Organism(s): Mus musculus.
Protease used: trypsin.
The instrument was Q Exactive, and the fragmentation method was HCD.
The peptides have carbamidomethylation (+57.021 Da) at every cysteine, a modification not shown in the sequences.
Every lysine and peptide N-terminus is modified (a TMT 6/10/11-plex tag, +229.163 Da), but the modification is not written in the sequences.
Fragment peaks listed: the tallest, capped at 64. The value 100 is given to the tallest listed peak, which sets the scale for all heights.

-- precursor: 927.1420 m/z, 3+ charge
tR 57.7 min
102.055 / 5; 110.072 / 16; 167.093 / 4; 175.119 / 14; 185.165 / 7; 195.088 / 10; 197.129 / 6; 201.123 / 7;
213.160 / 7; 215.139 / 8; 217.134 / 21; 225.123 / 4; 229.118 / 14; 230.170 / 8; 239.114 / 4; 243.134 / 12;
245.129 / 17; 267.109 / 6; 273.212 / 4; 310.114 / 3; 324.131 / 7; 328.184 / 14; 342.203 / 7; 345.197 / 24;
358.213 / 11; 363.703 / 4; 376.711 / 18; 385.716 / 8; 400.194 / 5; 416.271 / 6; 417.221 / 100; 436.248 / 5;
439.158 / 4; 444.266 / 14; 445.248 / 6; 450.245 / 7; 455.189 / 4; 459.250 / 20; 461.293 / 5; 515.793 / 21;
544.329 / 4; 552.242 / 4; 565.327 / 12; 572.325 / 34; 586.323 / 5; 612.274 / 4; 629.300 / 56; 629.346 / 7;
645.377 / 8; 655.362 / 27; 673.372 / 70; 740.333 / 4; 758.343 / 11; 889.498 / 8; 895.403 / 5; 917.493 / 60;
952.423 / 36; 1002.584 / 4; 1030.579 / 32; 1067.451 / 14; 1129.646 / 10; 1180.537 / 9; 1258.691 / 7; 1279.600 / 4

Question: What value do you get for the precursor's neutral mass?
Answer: 2778.404 Da; that is (m/z − 1.00728) times 3.

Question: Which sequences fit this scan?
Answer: DVQTPFLVELEVLDGHEPDGGQR
ID confidence: very high, 99%

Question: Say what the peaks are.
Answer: 102.055 (immonium E); 110.072 (immonium H); 167.093 (internal GH-CO); 175.119 (y1); 185.165 (internal LV-CO); 195.088 (internal GH); 201.123 (internal VE-CO); 213.160 (internal LV); 215.139 (internal EL-CO); 217.134 (internal PF-CO); 225.123 (internal EL-H2O); 229.118 (internal VE); 230.170 (cleaved tag); 239.114 (internal HE-CO); 243.134 (internal EL); 245.129 (internal PF); 267.109 (internal HE); 310.114 (internal DGH); 324.131 (internal GHE); 328.184 (internal VLD); 342.203 (internal LVE); 345.197 (b1); 358.213 (internal PFL); 400.194 (y4-NH3); 416.271 (a2); 417.221 (y4); 439.158 (internal DGHE); 444.266 (b2); 455.189 (internal PDGGQ); 544.329 (a3); 572.325 (b3); 586.323 (internal PFLVE); 612.274 (y6-NH3); 629.300 (y6); 645.377 (a4); 655.362 (b4-H2O); 673.372 (b4); 740.333 (y7-H2O); 758.343 (y7); 889.498 (a6); 895.403 (y8); 917.493 (b6); 952.423 (y9); 1002.584 (a7); 1030.579 (b7); 1067.451 (y10); 1129.646 (b8); 1180.537 (y11); 1258.691 (b9); 1279.600 (y12)

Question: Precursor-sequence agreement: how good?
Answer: The calculated m/z equals 927.1415; accordingly, the error equals +0.5 ppm.

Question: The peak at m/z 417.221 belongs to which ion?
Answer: m/z 417.221 is labelled y4, which refers to the last 4 residues (GGQR), charge 1+.